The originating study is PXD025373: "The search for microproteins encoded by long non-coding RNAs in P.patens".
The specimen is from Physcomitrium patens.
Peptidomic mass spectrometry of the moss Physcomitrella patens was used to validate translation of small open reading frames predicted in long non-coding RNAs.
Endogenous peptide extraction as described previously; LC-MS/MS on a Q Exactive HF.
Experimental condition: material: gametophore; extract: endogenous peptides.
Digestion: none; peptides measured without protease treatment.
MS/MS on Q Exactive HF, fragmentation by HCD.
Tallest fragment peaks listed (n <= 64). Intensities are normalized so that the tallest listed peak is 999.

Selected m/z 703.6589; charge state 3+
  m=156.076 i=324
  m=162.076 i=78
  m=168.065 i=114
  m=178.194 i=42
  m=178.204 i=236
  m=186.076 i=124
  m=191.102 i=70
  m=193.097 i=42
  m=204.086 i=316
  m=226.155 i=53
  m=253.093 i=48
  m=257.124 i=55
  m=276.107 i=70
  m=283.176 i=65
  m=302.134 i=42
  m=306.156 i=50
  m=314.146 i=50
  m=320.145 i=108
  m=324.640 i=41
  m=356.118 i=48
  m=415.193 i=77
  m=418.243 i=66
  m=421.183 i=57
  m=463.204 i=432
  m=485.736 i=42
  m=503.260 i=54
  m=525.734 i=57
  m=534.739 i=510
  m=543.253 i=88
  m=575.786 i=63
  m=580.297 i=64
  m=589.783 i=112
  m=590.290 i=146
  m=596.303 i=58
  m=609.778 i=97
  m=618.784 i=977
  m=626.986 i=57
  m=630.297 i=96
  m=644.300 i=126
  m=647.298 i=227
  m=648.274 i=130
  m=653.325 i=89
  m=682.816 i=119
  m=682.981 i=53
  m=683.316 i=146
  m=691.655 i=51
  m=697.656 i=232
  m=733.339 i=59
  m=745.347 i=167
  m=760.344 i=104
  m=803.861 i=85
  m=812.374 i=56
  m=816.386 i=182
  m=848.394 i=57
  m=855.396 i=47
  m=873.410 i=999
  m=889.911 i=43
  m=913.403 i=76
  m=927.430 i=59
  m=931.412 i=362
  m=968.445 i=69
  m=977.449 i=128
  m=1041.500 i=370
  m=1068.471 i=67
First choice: GYGPKSPADPAHDATTGATGTH (99%)
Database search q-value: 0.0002; Protein: Uncharacterized protein (LOC112275912, A0A2K1IJ93); Location: 491-512; Measured neutral mass: 2107.955 Da
Peak identities:
- y1, 156.076
- a2, 193.097
- internal-PK, 226.155
- internal-HD, 253.093
- y2, 257.124
- internal-GPK, 283.176
- internal-PAH, 306.156
- y3, 314.146
- y4, 415.193
- internal-DPAH, 421.183
- b10++, 485.736
- b5, 503.260
- y11-H2O++, 525.734
- y11++, 534.739
- y6, 543.253
- b12++, 589.783
- b6, 590.290
- internal-PKSPAD, 596.303
- y13-H2O++, 609.778
- y13++, 618.784
- y20+++, 630.297
- y7, 644.300
- b13++, 647.298
- b14++, 682.816
- b14++ M+1, 683.316
- p-H2O+++, 697.656
- b15++, 733.339
- y8, 745.347
- y16++, 760.344
- y17++, 803.861
- b17++, 812.374
- y9, 816.386
- b9-H2O, 855.396
- b9, 873.410
- y10-H2O, 913.403
- y10, 931.412
- b21-H2O++, 968.445
- b21++, 977.449
- b11, 1041.500
- y11, 1068.471